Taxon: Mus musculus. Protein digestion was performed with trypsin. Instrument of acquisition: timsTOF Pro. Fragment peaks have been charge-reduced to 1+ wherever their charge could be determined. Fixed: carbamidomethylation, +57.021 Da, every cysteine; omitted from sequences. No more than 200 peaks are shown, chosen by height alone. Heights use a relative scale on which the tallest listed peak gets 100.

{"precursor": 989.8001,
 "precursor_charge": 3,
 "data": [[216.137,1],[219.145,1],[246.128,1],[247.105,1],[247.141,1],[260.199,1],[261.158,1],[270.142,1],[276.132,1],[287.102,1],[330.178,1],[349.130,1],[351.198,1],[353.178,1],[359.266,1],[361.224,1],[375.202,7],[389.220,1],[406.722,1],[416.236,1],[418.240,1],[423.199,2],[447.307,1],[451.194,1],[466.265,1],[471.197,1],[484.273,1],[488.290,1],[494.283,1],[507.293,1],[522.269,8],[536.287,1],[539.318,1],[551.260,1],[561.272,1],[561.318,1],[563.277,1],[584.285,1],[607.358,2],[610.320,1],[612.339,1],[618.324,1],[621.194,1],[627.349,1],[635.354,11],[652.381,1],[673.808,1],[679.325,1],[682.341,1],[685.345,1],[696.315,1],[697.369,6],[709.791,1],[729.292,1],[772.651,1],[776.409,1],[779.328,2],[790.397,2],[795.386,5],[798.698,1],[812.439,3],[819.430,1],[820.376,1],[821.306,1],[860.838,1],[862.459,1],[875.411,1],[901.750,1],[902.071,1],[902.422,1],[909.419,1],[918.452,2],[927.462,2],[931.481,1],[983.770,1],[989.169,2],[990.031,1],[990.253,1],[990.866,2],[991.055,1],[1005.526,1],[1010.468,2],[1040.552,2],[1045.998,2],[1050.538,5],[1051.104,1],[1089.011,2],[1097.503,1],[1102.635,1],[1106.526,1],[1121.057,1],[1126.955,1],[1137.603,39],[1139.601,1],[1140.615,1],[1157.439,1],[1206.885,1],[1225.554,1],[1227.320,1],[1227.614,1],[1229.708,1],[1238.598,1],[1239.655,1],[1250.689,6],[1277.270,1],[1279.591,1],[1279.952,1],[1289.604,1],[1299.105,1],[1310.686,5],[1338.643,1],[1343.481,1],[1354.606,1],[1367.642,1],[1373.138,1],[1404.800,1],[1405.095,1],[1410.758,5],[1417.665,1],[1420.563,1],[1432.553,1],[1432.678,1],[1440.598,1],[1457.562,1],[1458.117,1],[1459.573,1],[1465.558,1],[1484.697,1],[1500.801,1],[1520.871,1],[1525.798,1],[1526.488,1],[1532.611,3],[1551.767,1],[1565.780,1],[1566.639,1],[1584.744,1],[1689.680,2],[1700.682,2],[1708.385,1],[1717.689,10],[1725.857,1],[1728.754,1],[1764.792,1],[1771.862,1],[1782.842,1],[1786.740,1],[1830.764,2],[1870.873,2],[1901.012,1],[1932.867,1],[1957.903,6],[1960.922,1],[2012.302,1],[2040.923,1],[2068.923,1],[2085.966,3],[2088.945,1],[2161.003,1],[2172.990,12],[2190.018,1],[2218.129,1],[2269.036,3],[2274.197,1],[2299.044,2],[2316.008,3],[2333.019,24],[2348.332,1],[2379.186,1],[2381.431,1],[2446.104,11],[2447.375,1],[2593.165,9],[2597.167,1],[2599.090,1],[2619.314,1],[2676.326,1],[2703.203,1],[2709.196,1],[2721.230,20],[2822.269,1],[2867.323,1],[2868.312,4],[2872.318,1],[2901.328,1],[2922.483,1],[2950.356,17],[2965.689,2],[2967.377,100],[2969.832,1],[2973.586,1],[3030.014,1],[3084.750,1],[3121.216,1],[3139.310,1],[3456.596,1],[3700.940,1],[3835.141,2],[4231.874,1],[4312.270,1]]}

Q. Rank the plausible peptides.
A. VFQFLCSQSCCNWLPLDGWSHVVK
Estimated confidence: very strong, 99%
Competing matches: none found

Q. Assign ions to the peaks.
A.
  812.439 y7
  406.722 y7²⁺
  927.462 y8
  1040.552 y9
  1137.603 y10
  1250.689 y11
  1870.873 y15
  1957.903 y16
  2085.966 y17
  2172.990 y18
  2333.019 y19
  2446.104 y20
  2593.165 y21
  2721.230 y22
  2868.312 y23
  247.141 b2
  375.202 b3
  522.269 b4
  635.354 b5
  795.386 b6
  1010.468 b8
  1097.503 b9
  1717.689 b13
  1830.764 b14
  2040.923 b16
  2068.923 y17-NH3
  2316.008 y19-NH3
  2703.203 y22-H2O
  618.324 b5-NH3
  1700.682 b13-NH3
  219.145 a2
  607.358 a5
  2967.377 precursor
  261.158 int(FL)
  276.132 int(FQ)
  389.220 int(QFL)
  423.199 int(FQF)
  536.287 int(FQFL)

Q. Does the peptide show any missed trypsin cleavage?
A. None were missed.